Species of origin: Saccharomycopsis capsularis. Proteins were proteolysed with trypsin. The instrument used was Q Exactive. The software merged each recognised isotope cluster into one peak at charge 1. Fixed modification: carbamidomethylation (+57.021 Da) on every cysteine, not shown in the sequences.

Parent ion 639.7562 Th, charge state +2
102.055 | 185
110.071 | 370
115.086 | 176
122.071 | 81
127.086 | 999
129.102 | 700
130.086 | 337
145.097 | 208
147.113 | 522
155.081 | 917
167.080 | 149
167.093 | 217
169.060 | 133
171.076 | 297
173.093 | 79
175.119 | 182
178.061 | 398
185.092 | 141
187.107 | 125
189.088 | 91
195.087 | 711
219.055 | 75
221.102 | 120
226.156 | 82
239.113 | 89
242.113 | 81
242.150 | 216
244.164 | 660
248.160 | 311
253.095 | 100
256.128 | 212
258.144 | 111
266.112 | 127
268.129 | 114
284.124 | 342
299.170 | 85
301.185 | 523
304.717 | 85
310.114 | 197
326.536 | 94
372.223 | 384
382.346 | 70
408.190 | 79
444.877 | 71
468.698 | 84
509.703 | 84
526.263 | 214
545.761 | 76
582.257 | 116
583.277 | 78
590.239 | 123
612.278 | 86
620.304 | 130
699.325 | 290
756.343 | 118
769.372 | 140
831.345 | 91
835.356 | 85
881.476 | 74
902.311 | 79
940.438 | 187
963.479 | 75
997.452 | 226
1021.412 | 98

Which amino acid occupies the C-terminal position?
Lysine [K].

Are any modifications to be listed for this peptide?
Yes. Reportable: oxidation on M4.

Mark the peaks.
147.113  y1 +K
248.160  y2 +T
620.304  y5 +GWE
195.087  b2 +GH
310.114  b3 +D
902.311  b8
129.102  y1-H2O
130.086  y1-NH3
167.093  a2
102.055  immonium E
110.071  immonium H

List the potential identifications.
GHDM[Oxidation]SDGWETK
Chance of being right: 0.99

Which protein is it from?
allantoicase (DASC09_032760, A0AAV5QML4, Saccharomycopsis crataegensis), residues 228 to 238.

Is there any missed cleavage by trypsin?
No site was missed.